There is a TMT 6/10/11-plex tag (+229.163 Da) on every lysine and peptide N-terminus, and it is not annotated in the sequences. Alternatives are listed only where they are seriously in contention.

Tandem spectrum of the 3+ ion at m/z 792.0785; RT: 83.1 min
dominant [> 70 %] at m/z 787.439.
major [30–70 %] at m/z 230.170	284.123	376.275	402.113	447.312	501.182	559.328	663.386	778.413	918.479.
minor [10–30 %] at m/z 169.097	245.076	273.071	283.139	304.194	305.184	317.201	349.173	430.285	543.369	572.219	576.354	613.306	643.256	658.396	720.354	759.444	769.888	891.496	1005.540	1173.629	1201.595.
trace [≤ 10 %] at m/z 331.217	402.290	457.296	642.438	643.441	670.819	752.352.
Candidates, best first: {"TVEVEMPADPANLDSEAK": "99%"}
Modifications: only the fixed ones; Molecular formula: C96[13C]8H170N22[15N]2O36S; Calculated mass: 2373.2139 Da; Bond coverage: 14 of 17; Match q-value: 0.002; Precursor neutral mass: 2373.214 Da; Order not fixed by the main ion series: P7-D9, P10-A11
Fragment ions: 376.275 y1 | 447.312 y2 | 576.354 y3 | 663.386 y4 | 778.413 y5 | 891.496 y6 | 1005.540 y7 | 1173.629 y9 | 331.217 b1 | 430.285 b2 | 559.328 b3 | 658.396 b4 | 787.439 b5 | 918.479 b6 | 1201.595 b9 | 402.290 a2 | 759.444 a5 | 169.097 int PA | 283.139 int PAN | 284.123 int PAD | 230.170 cleaved tag

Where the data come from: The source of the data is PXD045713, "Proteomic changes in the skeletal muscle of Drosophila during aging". This one is from Drosophila melanogaster. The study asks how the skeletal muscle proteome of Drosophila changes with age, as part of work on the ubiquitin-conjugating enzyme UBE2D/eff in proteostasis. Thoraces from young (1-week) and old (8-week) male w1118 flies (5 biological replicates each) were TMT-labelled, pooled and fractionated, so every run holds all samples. Experimental condition: run type: fraction series; strain: w1118; material: thorax (skeletal muscle), male; mixed conditions: age 1 week and 8 weeks; fraction: 1. Enzyme: trypsin. Measured on Orbitrap Fusion (HCD).